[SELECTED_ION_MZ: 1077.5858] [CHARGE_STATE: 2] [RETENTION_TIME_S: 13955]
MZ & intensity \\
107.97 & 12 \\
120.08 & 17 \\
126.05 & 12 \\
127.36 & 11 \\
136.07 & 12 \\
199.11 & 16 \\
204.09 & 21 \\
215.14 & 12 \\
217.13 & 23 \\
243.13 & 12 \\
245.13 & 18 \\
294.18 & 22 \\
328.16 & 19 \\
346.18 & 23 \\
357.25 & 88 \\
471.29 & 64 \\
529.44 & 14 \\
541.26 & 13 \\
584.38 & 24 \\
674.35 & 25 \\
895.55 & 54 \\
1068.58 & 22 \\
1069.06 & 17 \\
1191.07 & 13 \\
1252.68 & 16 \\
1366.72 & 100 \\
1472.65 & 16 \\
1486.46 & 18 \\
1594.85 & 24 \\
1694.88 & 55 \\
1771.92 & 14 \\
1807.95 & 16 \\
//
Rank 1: FPTLTNINENNPTLLNPIK via the M+1 peak
Assignment confidence: 90%
Lower-ranked matches: none
Modified residues: none
Chemical formula: C97H157N25O30
Intensity explained: 70%
Bond coverage: 10 of 18
Source protein: NADH-ubiquinone oxidoreductase chain 5 (MT-ND5, P03915)
Location: 437-455
Fragment annotation: 120.08 [Imm-F] | 199.11 [int. PT] | 217.13 [a2] | 245.13 [b2] | 328.16 [b3-H2O] | 346.18 [b3] | 357.25 [y3] | 471.29 [y4] | 584.38 [y5] | 674.35 [b6] | 895.55 [y8] | 1068.58 [p-NH3 2+] | 1252.68 [y11] | 1366.72 [y12] | 1694.88 [y15] | 1807.95 [y16]

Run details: Sample origin: Homo sapiens. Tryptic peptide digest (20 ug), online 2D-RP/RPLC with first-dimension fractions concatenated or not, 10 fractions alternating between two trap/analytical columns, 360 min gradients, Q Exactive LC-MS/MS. The sample: fraction: 06. Digestion of the proteins employed trypsin. Acquired with HCD fragmentation.